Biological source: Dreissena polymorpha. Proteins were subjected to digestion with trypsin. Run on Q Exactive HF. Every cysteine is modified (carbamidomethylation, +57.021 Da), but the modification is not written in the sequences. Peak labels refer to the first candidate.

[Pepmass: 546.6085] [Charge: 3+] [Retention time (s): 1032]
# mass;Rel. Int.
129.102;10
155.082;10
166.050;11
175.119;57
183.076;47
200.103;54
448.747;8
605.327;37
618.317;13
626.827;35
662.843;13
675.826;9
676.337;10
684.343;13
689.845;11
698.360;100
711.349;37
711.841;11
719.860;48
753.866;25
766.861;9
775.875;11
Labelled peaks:
175.119: y1
448.747: y7²⁺
626.827: y10²⁺
684.343: y11²⁺
719.860: y12²⁺
200.103: b2
618.317: y10-NH3²⁺
675.826: y11-NH3²⁺
711.349: y12-NH3²⁺
183.076: b2-NH3
Putative peptide: AQADNLEREGAK[Carbamyl]HR
Confidence: 35%
Lower-ranked matches: n/a